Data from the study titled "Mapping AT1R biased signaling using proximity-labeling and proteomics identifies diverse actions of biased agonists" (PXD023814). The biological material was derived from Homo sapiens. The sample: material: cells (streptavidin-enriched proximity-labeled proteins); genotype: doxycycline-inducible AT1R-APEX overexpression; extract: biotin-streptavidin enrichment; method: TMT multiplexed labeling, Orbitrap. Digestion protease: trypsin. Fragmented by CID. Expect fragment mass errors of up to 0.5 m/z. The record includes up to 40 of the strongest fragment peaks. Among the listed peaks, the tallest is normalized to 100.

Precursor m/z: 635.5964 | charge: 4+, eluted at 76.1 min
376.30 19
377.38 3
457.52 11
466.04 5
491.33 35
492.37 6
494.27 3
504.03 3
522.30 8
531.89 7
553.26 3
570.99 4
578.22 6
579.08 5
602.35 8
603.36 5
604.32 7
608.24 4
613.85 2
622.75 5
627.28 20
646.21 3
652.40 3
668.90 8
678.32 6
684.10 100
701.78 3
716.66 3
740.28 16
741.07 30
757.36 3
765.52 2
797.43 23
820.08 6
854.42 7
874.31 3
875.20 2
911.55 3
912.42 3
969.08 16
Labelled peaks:
376.30 → y1 +K[TMT6plex]
491.33 → y2 +D
604.32 → y3 +L
578.22 → b3 +[TMT6plex]-AYN
627.28 → b8²⁺
684.10 → b9²⁺ +I
740.28 → b10²⁺ +I
797.43 → b11²⁺ +I
911.55 → b13²⁺ +ND
377.38 → y1 isotope
492.37 → y2 isotope
Leading candidate: [TMT6plex]-AYNHYFDLIIINDNLDK[TMT6plex]
Confidence: firm, 99%
Runners-up: none
Molecular formula: C112[13C]8H181N25[15N]2O33
Error: +1.6 ppm
Bonds covered: 9 of 16
Protein match: Protein PALS2 (PALS2, Q9NZW5)
Location: 499-515
Organism: Homo sapiens
Measured neutral mass: 2538.356 Da